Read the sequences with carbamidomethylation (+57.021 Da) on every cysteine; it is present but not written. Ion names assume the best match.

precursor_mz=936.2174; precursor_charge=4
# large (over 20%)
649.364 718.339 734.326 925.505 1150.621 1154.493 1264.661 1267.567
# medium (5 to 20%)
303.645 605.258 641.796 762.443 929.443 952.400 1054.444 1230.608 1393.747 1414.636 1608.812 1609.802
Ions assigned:
649.364 → y5
762.443 → y6
925.505 → y7
1150.621 → y9
1264.661 → y10
1608.812 → y13
1230.608 → y20 2+
641.796 → b13 2+
929.443 → b18 2+
1609.802 → y13 13C
Leading candidate: AVNEGDKVSTHGSPVSYEYISEKNPQYLFVLDR
Match probability: 90%
Other possibilities: none close
Modified residues: none
Formula: C167H253N43O55
Mass error: +2.2 ppm
Matched intensity: 55%
Cleavages seen: 8 of 32
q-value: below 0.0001
From protein: Siderophore ABC transporter substrate-binding protein (IGS65_003235, A0AAX1K482)
Protein positions: 244-276

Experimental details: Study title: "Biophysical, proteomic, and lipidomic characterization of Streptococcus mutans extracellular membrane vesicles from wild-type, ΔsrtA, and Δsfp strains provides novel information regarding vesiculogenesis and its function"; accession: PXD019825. Origin (species): Streptococcus mutans serotype C. Sample details: material: cytoplasmic membrane; medium: Terleckyj defined medium; genotype: srtA deletion. The peptides come from proteins digested with trypsin. Instrument used: Q Exactive HF.